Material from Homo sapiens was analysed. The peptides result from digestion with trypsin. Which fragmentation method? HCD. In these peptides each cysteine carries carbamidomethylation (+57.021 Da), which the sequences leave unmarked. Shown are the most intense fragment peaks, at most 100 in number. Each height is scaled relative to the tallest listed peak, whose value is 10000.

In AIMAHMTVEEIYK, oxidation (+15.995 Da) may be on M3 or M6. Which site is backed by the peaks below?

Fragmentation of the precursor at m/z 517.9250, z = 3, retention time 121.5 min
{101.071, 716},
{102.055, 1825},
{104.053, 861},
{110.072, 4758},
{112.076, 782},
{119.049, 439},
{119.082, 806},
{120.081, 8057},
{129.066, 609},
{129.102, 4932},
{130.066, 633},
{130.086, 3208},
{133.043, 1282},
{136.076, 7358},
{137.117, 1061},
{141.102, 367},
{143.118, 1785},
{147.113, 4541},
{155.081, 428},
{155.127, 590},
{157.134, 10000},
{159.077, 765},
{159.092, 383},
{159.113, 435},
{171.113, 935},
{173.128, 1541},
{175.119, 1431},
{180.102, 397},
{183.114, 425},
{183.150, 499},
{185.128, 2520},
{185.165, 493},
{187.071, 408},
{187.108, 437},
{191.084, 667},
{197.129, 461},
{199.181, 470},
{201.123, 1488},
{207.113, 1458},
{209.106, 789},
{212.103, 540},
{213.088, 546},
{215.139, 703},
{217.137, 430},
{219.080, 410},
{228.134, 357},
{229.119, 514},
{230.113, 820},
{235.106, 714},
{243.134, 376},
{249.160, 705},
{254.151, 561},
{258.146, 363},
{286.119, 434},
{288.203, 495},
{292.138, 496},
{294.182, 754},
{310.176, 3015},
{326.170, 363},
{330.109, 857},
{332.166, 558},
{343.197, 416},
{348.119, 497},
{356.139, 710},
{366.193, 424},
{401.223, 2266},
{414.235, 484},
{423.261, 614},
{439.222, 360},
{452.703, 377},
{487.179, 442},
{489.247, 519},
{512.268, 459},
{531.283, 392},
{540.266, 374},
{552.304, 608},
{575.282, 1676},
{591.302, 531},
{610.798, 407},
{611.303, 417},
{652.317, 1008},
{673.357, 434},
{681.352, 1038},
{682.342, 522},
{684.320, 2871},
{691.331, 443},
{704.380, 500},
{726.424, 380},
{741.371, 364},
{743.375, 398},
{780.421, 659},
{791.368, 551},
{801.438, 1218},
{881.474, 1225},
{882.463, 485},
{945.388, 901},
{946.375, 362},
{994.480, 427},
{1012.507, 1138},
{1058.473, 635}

The modification is assigned to M3: AIM(ox)AHMTVEEIYK. ion(s): y9++ at 575.282, y10++ at 610.798 and y8 at 1012.507 | fits: M3 | does not fit: M6.

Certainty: high, 99%
Ion assignments: 102.06: imm(E); 104.05: imm(M); 110.07: imm(H); 129.10: y1-H2O; 130.09: y1-NH3; 136.08: imm(Y); 147.11: y1; 157.13: a2; 173.13: int TV-CO; 183.11: int TV-H2O; 185.13: b2; 191.08: int M(ox)A-CO; 201.12: int TV; 209.11: int AH; 215.14: int EI-CO; 219.08: int M(ox)A; 229.12: int VE; 243.13: int EI; 310.18: y2; 332.17: b3; 356.14: int M(ox)AH; 423.26: y3; 487.18: int M(ox)AHM; 512.27: a5; 540.27: b5; 552.30: y4; 575.28: y9++; 610.80: y10++; 611.30: y10++ 13C; 681.35: y5; 684.32: y11++; 780.42: y6; 881.47: y7; 994.48: y8-H2O; 1012.51: y8